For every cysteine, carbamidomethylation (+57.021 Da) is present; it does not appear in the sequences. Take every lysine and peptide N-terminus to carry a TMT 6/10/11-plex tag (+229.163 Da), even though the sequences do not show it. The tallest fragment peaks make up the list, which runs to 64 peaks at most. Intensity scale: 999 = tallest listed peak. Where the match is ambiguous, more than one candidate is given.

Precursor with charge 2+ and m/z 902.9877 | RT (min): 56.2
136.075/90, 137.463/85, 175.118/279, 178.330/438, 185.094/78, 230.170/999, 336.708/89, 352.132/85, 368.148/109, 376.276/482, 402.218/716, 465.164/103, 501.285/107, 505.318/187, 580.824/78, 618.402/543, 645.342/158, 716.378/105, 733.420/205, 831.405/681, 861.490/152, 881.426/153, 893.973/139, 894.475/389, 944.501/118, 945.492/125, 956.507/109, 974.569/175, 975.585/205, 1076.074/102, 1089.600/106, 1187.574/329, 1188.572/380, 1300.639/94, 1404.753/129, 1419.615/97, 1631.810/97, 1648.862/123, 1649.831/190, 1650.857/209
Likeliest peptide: GDVGSADIQDLEK
Confidence: 99%
PTMs: only the fixed ones; Theoretical neutral mass: 1803.9620 Da; Mass error: -0.6 ppm; Explained intensity: 66%; Cleavages seen: 10 of 12; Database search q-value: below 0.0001; Organism: Homo sapiens; Precursor neutral mass: 1803.961 Da
Peak assignments:
230.170  whole tag
376.276  y1
402.218  b2
501.285  b3
505.318  y2
580.824  y8^2+
618.402  y3
645.342  b5
716.378  b6
733.420  y4
831.405  b7
861.490  y5
893.973  parent-H2O^2+
894.475  parent-NH3^2+
974.569  y6
1089.600  y7
1187.574  b10
1188.572  b10 iso1

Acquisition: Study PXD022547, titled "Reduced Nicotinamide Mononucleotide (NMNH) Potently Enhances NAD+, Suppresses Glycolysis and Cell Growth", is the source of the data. Sampled organism(s): Homo sapiens. Conditions of this sample: material: cultured cells. Proteolytic enzyme: trypsin. Fragmentation was carried out by HCD, with Orbitrap Fusion Lumos as the instrument.